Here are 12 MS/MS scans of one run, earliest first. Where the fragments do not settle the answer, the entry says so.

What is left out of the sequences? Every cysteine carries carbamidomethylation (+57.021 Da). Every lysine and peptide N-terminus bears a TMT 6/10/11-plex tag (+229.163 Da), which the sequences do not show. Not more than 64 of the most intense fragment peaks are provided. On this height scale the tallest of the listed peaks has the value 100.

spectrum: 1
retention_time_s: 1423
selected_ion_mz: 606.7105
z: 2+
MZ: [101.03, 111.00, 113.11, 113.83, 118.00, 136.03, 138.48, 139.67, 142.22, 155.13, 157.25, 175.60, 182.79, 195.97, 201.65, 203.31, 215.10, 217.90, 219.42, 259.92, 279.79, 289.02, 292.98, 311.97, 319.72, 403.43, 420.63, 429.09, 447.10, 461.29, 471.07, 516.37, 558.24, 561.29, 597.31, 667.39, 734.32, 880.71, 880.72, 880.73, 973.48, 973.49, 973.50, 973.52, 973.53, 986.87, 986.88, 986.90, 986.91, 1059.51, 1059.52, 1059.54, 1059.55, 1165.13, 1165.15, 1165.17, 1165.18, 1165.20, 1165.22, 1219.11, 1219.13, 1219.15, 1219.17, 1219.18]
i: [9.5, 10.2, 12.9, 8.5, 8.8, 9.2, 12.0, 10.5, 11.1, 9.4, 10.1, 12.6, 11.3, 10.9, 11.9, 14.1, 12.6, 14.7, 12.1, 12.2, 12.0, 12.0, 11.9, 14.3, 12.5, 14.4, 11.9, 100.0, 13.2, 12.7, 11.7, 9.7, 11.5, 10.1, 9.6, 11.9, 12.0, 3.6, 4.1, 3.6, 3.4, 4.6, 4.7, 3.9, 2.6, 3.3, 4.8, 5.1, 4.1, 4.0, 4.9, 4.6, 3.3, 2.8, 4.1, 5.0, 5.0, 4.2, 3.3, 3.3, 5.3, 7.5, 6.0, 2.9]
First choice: unknown
Measured neutral mass: 1211.406 Da

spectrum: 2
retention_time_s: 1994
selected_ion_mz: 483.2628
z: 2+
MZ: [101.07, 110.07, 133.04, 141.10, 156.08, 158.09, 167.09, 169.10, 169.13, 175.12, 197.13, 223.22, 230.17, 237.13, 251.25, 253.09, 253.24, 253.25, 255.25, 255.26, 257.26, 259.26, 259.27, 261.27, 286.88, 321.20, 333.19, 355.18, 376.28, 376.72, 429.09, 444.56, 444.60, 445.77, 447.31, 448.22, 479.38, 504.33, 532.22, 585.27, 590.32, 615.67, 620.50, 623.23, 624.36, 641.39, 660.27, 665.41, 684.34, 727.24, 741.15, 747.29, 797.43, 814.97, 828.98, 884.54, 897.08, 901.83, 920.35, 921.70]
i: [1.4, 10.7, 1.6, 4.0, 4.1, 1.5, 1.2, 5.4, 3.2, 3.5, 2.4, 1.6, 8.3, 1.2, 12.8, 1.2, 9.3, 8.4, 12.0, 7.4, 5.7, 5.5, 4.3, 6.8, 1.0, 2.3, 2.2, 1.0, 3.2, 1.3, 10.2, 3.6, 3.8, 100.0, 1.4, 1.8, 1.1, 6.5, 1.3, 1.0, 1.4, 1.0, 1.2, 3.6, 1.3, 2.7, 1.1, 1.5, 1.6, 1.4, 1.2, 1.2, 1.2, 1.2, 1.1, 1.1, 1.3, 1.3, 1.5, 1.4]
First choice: no reliable match
Measured neutral mass: 964.511 Da

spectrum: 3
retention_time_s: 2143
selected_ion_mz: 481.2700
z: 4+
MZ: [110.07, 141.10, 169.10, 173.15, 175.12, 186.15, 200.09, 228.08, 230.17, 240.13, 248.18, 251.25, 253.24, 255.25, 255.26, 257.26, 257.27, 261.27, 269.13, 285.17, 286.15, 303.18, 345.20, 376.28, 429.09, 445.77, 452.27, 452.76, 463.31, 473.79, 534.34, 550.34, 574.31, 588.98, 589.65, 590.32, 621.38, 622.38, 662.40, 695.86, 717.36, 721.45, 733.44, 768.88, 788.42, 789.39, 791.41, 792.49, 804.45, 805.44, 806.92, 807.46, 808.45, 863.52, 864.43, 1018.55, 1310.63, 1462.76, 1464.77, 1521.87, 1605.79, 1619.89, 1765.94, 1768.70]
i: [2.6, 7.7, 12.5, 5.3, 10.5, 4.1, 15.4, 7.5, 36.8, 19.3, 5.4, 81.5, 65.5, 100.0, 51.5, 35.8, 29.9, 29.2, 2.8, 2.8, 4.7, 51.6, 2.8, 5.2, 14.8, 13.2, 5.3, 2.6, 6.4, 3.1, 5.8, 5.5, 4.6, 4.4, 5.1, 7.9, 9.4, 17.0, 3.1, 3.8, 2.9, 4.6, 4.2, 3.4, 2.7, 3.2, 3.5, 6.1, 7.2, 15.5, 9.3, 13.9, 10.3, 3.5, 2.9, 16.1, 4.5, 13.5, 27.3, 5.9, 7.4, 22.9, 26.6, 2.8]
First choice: SNKDDEKDQR (fairly high)
Elemental formula: C71[13C]12H139N20[15N]3O28 | Calculated mass: 1921.0474 Da | Error: +1.8 ppm | Bonds covered: 4 of 9 | Organism: Cyprinodon variegatus | Measured neutral mass: 1921.051 Da
Peak identities: 175.12 y1, 230.17 intact tag, 285.17 y2-H2O, 286.15 y2-NH3, 303.18 y2, 452.27 b4++, 452.76 y5++, 1018.55 b5, 1619.89 b8

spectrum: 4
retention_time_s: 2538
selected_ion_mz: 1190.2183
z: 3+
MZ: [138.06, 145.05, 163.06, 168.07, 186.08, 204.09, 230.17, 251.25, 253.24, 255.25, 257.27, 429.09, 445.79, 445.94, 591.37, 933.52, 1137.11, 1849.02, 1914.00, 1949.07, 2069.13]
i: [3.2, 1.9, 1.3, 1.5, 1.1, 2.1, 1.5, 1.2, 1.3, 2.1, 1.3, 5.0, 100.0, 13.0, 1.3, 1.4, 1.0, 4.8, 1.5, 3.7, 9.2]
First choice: no peptide assigned
Measured neutral mass: 3567.633 Da

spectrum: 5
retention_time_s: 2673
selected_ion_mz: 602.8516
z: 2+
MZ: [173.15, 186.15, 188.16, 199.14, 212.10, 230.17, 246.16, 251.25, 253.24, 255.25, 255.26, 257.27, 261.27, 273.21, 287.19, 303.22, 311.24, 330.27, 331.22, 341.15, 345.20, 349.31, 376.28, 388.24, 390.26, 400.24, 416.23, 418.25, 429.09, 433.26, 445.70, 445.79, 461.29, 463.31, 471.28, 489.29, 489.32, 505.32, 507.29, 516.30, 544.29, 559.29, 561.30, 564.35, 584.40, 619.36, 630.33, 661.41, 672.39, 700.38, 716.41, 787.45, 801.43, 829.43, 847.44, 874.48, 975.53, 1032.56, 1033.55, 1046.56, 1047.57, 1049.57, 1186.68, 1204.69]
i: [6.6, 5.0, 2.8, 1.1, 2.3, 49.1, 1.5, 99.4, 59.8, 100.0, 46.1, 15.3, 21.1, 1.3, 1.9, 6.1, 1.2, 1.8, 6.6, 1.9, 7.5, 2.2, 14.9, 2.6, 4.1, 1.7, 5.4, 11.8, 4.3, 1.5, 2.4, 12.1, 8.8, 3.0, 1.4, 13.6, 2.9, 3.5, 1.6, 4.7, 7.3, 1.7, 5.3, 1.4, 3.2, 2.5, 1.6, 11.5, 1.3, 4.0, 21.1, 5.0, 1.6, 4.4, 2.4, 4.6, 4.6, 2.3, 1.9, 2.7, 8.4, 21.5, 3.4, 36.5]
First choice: DAQPTSK (medium)
Measured neutral mass: 1203.689 Da
Peak identities: 230.17 intact tag, 345.20 b1, 376.28 y1, 388.24 a2, 416.23 b2, 463.31 y2, 516.30 a3, 544.29 b3, 564.35 y3, 661.41 y4, 801.43 a6, 829.43 b6, 1204.69 p

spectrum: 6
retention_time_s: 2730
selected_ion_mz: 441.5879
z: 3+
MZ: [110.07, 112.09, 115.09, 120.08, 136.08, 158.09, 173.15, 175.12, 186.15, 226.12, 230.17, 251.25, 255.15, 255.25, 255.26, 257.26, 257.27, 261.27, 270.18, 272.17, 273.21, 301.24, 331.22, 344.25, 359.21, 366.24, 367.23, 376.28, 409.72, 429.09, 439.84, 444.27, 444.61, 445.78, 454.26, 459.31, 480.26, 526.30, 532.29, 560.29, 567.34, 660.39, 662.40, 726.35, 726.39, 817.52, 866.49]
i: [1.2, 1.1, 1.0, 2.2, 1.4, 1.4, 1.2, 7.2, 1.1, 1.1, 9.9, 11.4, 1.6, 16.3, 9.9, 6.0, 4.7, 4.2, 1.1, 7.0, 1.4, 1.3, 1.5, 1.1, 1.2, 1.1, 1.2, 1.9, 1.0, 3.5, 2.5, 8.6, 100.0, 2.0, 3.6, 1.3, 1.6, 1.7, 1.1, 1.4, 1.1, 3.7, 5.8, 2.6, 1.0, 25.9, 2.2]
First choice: unknown
Measured neutral mass: 1321.742 Da

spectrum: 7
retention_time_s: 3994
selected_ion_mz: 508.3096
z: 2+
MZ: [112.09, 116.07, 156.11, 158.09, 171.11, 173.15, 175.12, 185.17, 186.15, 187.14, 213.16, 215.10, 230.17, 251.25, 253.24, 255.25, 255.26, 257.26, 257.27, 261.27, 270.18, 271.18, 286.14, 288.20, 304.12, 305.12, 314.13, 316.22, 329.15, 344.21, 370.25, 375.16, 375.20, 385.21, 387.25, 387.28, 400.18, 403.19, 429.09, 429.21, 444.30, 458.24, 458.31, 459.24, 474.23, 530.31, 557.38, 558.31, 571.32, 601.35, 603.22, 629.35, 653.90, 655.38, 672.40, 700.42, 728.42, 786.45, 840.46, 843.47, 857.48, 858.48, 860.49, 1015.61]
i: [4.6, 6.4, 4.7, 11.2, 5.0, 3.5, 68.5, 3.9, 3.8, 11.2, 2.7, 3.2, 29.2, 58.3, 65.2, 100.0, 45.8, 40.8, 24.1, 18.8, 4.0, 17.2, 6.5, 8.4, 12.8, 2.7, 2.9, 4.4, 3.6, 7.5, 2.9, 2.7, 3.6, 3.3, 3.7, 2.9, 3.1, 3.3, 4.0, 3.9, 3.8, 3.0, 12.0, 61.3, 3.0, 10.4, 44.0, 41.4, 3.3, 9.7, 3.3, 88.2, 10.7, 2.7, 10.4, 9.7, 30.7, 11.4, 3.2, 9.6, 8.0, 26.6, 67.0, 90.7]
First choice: NDVAVIR (fairly high)
Elemental formula: C41[13C]4H79N12[15N]O13 | Calculated mass: 1014.6025 Da | Error: +2.1 ppm | Bonds covered: 6 of 6 | Organism: Cyprinodon variegatus | Measured neutral mass: 1014.605 Da
Peak identities: 112.09 imm. R-NH3, 158.09 y1-NH3, 175.12 y1, 230.17 intact tag, 270.18 int VAV, 271.18 y2-NH3, 286.14 int DVA, 288.20 y2, 316.22 a1, 344.21 b1, 370.25 y3-NH3, 385.21 int DVAV, 387.28 y3, 458.31 y4, 459.24 b2, 530.31 a3, 557.38 y5, 558.31 b3, 601.35 a4, 629.35 b4, 655.38 y6-NH3, 672.40 y6, 700.42 a5, 728.42 b5, 1015.61 p

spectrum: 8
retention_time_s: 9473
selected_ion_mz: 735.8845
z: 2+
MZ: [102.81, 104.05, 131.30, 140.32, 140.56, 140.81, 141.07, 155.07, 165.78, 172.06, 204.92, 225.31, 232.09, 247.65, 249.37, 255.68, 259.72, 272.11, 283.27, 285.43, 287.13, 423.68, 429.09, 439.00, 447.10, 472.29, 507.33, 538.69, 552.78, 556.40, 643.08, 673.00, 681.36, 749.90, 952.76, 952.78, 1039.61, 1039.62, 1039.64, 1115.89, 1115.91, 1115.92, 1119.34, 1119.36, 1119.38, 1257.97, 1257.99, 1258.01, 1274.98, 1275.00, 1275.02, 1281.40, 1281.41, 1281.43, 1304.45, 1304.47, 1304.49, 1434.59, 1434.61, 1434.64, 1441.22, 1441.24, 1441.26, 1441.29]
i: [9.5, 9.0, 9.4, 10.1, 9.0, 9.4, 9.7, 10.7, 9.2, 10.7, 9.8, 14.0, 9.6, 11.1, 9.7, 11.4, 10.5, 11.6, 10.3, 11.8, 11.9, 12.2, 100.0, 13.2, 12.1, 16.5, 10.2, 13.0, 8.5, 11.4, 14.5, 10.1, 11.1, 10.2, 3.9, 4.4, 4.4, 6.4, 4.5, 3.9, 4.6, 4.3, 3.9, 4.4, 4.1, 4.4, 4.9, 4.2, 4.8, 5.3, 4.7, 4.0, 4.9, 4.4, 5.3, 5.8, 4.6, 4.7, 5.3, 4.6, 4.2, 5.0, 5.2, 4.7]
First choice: no peptide assigned
Measured neutral mass: 1469.754 Da

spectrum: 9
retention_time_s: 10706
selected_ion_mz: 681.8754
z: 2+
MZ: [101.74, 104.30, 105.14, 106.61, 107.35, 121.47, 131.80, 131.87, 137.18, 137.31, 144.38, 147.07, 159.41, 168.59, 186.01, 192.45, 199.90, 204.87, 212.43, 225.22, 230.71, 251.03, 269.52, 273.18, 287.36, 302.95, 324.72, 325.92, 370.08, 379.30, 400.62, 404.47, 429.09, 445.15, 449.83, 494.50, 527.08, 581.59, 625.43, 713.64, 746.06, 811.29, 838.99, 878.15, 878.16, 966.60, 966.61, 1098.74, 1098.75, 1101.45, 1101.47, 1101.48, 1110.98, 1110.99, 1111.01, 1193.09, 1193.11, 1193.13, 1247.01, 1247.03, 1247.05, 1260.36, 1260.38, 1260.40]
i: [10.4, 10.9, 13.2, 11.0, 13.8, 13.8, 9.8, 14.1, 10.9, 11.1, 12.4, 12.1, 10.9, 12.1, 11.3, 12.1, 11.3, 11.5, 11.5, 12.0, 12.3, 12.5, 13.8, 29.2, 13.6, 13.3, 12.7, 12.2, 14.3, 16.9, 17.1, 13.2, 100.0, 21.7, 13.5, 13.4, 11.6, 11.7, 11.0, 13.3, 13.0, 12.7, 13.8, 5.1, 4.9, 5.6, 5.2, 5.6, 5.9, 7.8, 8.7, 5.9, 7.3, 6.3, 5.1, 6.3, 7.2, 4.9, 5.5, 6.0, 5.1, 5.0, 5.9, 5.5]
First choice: not identified
Measured neutral mass: 1361.736 Da

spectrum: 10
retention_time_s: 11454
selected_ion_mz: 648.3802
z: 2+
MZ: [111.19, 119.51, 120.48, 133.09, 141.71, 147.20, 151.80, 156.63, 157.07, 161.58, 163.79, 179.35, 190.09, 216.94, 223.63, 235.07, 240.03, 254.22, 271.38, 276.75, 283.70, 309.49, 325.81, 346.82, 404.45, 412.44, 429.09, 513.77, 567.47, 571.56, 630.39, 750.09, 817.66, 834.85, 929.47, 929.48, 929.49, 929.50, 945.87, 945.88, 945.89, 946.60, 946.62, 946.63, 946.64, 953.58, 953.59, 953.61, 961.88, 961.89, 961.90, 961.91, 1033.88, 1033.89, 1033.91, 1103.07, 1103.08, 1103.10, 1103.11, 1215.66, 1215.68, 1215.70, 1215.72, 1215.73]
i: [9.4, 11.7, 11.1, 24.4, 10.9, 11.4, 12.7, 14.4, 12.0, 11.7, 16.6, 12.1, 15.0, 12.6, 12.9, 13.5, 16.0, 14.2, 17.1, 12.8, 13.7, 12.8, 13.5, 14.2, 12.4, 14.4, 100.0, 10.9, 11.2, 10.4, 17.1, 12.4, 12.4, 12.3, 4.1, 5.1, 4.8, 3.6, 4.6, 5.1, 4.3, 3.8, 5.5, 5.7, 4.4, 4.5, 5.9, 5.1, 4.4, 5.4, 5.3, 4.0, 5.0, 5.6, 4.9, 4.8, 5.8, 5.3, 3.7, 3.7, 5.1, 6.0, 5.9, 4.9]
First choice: unassigned
Measured neutral mass: 1294.746 Da

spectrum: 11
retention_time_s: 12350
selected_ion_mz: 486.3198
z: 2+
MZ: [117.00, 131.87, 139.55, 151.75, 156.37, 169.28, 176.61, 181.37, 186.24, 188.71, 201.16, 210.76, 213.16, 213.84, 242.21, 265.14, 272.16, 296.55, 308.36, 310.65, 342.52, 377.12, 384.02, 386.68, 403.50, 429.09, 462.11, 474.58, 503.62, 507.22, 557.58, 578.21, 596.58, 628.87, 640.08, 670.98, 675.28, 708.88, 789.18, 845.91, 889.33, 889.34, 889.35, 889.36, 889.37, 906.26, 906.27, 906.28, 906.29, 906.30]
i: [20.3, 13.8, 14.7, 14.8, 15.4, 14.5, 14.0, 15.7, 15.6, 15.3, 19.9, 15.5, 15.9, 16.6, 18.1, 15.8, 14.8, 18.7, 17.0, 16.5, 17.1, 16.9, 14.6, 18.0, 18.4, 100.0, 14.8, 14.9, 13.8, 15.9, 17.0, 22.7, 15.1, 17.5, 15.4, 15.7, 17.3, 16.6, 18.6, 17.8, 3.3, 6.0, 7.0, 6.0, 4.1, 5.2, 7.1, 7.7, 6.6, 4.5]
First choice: no reliable match
Measured neutral mass: 970.625 Da

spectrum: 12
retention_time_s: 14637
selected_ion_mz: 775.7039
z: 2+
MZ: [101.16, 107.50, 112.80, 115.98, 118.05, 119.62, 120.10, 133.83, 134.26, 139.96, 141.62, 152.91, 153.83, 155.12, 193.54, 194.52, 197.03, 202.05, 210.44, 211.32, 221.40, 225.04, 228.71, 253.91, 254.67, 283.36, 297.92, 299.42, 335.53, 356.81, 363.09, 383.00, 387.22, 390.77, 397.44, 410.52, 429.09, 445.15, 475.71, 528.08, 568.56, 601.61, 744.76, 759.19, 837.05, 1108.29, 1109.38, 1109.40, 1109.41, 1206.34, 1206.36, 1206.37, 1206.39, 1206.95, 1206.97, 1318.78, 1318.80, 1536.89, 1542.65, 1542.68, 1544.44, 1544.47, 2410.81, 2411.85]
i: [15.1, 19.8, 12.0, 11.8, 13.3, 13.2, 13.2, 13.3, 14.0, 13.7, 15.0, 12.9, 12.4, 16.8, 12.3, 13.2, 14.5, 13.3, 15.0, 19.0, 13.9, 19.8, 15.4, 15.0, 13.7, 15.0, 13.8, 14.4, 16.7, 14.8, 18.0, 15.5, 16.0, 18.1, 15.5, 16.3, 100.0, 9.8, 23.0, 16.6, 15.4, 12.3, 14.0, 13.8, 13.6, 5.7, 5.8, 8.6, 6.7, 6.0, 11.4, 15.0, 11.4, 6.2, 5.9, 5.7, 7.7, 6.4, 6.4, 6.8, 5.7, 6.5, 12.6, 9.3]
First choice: not identified
Measured neutral mass: 1549.393 Da

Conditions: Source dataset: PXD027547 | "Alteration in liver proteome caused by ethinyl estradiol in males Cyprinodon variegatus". Sampled organism(s): Cyprinodon variegatus. The sample: run type: fraction series; material: liver; sex: male; TMT mix: 5 ethinyl estradiol 100 ng/L pools and 5 solvent control (DMSO) pools; time: 7 days exposure. Protein cleavage by trypsin. Tandem mass spectra were obtained on LTQ Orbitrap Elite.